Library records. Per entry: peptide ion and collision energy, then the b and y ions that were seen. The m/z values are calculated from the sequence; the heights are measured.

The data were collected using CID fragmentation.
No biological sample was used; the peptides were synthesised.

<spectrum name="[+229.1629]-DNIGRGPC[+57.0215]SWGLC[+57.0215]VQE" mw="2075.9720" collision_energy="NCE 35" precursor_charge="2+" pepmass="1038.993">
<m_z>345.1971 459.2401 535.2181 550.2794 572.3242 593.7955 629.3456 648.3021 686.8351 705.3236 715.3458 724.8241 753.3348 771.8879 785.4467 809.8769 842.4682 851.9032 866.8983 891.4029 901.4374 939.5209 965.4667 978.4349 1099.5516 1186.5836 1235.5183 1292.5398 1372.6630 1429.6844 1448.6410 1505.6624 1542.7684 1618.7465 1732.7894 1801.8676</m_z>
<rel>25 7 5 5 11 9 9 2 7 7 18 7 5 16 11 30 23 45 25 66 64 11 100 9 11 9 5 9 11 7 5 9 9 5 14 2</rel>
<assignment>"b1" "b2" "y4" "b8^2+" "b3" "b9^2+" "b4" "y5" "b10^2+" "y6" "b11^2+" "y12^2+" "y13^2+" "b12^2+" "b5" "y14^2+" "b6" "b13^2+" "y15^2+" "y7" "b14^2+" "b7" "b15^2+" "y8" "b8" "b9" "y10" "y11" "b10" "b11" "y12" "y13" "b12" "y14" "y15" "b14"</assignment>
</spectrum>

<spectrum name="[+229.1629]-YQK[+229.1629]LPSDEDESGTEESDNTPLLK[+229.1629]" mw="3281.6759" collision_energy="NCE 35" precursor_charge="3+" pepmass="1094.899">
<m_z>376.2757 393.2336 439.7787 489.3598 496.3207 515.3107 558.8267 602.4438 645.8765 699.4966 710.3978 767.9113 800.5443 810.4199 832.4326 875.9486 878.5500 904.4594 914.5872 932.4547 954.9832 991.6341 996.9760 1019.5045 1029.6141 1054.4895 1116.6462 1127.5417 1146.5319 1175.7189 1185.0553 1242.0768 1245.6888 1290.7458 1292.6006 1341.1270 1374.7314 1397.6689 1445.7322 1454.2111 1475.7791 1532.8005 1534.8153 1619.8325 1748.8751 1992.9447</m_z>
<rel>6 2 5 4 3 1 8 6 15 21 4 27 5 3 7 2 4 7 8 5 4 21 1 100 6 4 5 3 3 6 20 11 4 2 16 2 1 6 3 7 1 2 3 2 5 1</rel>
<assignment>"y1" "b1" "b3^2+" "y2" "b4^2+" "y7^2+" "y8^2+" "y3" "b7^2+" "y4" "b8^2+" "b9^2+" "y5" "y13^2+" "b10^2+" "b11^2+" "b3" "b12^2+" "y6" "y15^2+" "b13^2+" "b4" "y16^2+" "b14^2+" "y7" "y17^2+" "y8" "b16^2+" "y19^2+" "b6" "b17^2+" "b18^2+" "y9" "b7" "b19^2+" "b20^2+" "y10" "b21^2+" "y22^2+" "b22^2+" "y11" "y12" "b9" "y13" "y14" "y16"</assignment>
</spectrum>

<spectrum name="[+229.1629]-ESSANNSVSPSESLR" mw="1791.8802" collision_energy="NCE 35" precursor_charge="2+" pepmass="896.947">
<m_z>288.2030 359.2128 375.2350 446.2448 504.2776 533.2769 591.3097 604.3140 630.8126 688.3624 717.8446 718.3569 775.3945 832.3998 874.4629 919.4319 961.4949 1018.5002 1075.5378 1105.5323 1189.5808 1202.5851 1260.6179 1289.6171 1347.6499 1418.6597 1434.6819 1505.6918 1618.7758</m_z>
<rel>2 37 31 22 6 26 5 21 2 81 5 32 100 43 40 47 35 78 33 92 37 2 28 6 33 35 63 8 27</rel>
<assignment>"y2" "b1" "y3" "b2" "y4" "b3" "y5" "b4" "y12^2+" "y6" "y14^2+" "b5" "y7" "b6" "y8" "b7" "y9" "b8" "y10" "b9" "y11" "b10" "y12" "b11" "y13" "b12" "y14" "b13" "b14"</assignment>
</spectrum>

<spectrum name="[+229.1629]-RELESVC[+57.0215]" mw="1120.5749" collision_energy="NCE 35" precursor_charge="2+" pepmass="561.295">
<m_z>179.0485 278.1169 365.1489 379.2239 386.2713 422.7399 472.2741 494.1915 515.3139 607.2756 628.3979 757.4406 844.4726 943.5410</m_z>
<rel>25 7 23 41 8 90 100 3 21 3 5 13 18 31</rel>
<assignment>"y1" "y2" "y3" "b4^2+" "b1" "b5^2+" "b6^2+" "y4" "b2" "y5" "b3" "b4" "b5" "b6"</assignment>
</spectrum>

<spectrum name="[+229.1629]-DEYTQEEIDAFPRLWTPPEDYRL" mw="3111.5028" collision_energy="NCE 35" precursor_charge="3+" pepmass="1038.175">
<m_z>345.1971 451.2664 474.2397 566.2933 637.3031 738.3508 771.9068 845.4410 866.4093 880.9596 889.4414 912.4361 938.4730 968.9781 990.4891 995.4519 1059.5364 1062.0178 1112.5416 1124.4945 1176.5684 1237.5786 1238.6108 1274.1157 1289.6525 1320.1425 1331.6292 1352.6055 1384.6637 1423.6426 1570.7111 1667.7638</m_z>
<rel>3 26 3 2 3 2 3 1 3 21 5 1 1 1 2 14 4 2 4 9 2 3 4 3 2 5 100 29 2 4 4 1</rel>
<assignment>"b1" "y3" "b2" "y4" "b3" "b4" "y12^2+" "y13^2+" "b5" "y14^2+" "y7" "b13^2+" "y15^2+" "b14^2+" "y8" "b6" "y17^2+" "b15^2+" "b16^2+" "b7" "y9" "b8" "y20^2+" "b19^2+" "y10" "y21^2+" "b20^2+" "b9" "y22^2+" "b10" "b11" "b12"</assignment>
</spectrum>

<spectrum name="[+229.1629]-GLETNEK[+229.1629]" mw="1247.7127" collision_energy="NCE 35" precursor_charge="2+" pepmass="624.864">
<m_z>287.1917 376.2757 400.2757 425.2294 505.3183 529.3184 619.3613 630.3660 720.4089 744.4089 849.4515 873.4515 962.5356</m_z>
<rel>32 84 36 2 28 96 8 10 100 30 56 69 24</rel>
<assignment>"b1" "y1" "b2" "y5^2+" "y2" "b3" "y3" "b4" "y4" "b5" "y5" "b6" "y6"</assignment>
</spectrum>

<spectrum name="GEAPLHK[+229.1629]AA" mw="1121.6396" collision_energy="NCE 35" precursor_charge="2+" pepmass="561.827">
<m_z>187.0713 258.1085 328.2081 355.1612 384.7501 433.2765 468.2453 468.7950 481.7847 517.3032 518.3500 533.3163 605.3042 655.4089 768.4929 865.5457</m_z>
<rel>2 2 12 2 4 49 5 100 34 36 31 4 8 13 2 6</rel>
<assignment>"b2" "b3" "y4^2+" "b4" "y5^2+" "y6^2+" "b5" "y7^2+" "b7^2+" "b8^2+" "y3" "y8^2+" "b6" "y4" "y5" "y6"</assignment>
</spectrum>

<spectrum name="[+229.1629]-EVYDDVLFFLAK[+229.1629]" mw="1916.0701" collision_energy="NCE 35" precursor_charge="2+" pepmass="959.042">
<m_z>359.2128 376.2757 447.3128 458.2812 560.3969 621.3445 648.8737 707.4653 730.4053 736.3715 851.3984 854.5338 967.6178 1063.5509 1066.6863 1181.7131 1210.6193 1296.7401 1357.6877 1459.8035 1470.7719 1541.8090 1558.8718</m_z>
<rel>22 27 28 16 23 10 1 35 2 78 100 50 16 53 59 52 33 17 21 18 22 6 14</rel>
<assignment>"b1" "y1" "y2" "b2" "y3" "b3" "y9^2+" "y4" "y10^2+" "b4" "b5" "y5" "y6" "b7" "y7" "y8" "b8" "y9" "b9" "y10" "b10" "b11" "y11"</assignment>
</spectrum>

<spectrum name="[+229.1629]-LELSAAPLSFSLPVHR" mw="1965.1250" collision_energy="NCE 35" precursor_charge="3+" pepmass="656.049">
<m_z>254.6532 311.1952 312.1779 354.7112 411.2463 428.2454 472.2969 508.2990 576.8298 585.3809 612.3484 621.3831 647.8669 672.4130 708.4152 743.4501 814.4872 855.4835 896.5140 942.5156 1024.6240 1055.5996 1111.6560 1152.6523</m_z>
<rel>1 1 2 1 2 4 10 62 46 3 4 26 1 3 30 18 100 19 11 20 7 3 4 7</rel>
<assignment>"y4^2+" "y5^2+" "y2" "y6^2+" "y3" "y7^2+" "b2" "y4" "y10^2+" "b3" "y11^2+" "y5" "y12^2+" "b4" "y6" "b5" "b6" "y7" "b15^2+" "y8" "b8" "y9" "b9" "y10"</assignment>
</spectrum>

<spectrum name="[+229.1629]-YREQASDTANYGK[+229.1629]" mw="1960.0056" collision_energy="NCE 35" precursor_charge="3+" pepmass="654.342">
<m_z>275.1710 339.6923 376.2757 403.7216 433.2972 439.2401 482.7561 540.2696 549.3347 578.2958 590.7935 596.3605 626.3120 678.3773 683.3334 710.4034 764.8651 781.4406 784.8970 793.3759 806.4358 877.4730 882.4882 964.5049 997.5152 1079.5319 1084.5472 1180.5796 1251.6167 1365.6597</m_z>
<rel>2 3 7 2 41 2 3 100 3 2 12 28 15 2 52 22 26 9 2 6 1 1 44 1 2 5 1 1 2 2</rel>
<assignment>"b2^2+" "b3^2+" "y1" "b4^2+" "y2" "b5^2+" "b6^2+" "b7^2+" "b2" "y9^2+" "b8^2+" "y3" "b9^2+" "b3" "b10^2+" "y4" "b11^2+" "y5" "y12^2+" "b12^2+" "b4" "b5" "y6" "b6" "y7" "b7" "y8" "b8" "b9" "b10"</assignment>
</spectrum>

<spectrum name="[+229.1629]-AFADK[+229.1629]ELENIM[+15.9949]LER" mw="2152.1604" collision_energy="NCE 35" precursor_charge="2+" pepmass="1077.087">
<m_z>301.2073 417.2456 448.2757 519.3129 564.2810 617.3658 634.3398 677.3651 681.8871 738.9086 760.4212 791.4080 795.4506 817.9347 853.4532 868.9683 920.4506 926.9874 990.0316 991.5977 1033.5347 1120.6403 1162.5773 1233.7244 1362.7670 1476.8098 1519.8352 1589.8939 1634.8621 1705.8992 1736.9293 1850.0134 1852.9677 1979.0560</m_z>
<rel>1 6 9 7 3 1 100 3 3 7 58 21 5 3 4 6 6 7 18 14 16 26 6 10 47 10 46 15 5 4 3 3 3 21</rel>
<assignment>"b1" "y3" "b2" "b3" "y4" "b7^2+" "b4" "y5" "b8^2+" "b9^2+" "y10^2+" "y6" "b10^2+" "y11^2+" "y12^2+" "b11^2+" "y7" "y13^2+" "b13^2+" "b5" "y8" "b6" "y9" "b7" "b8" "b9" "y10" "b10" "y11" "y12" "b11" "b12" "y13" "b13"</assignment>
</spectrum>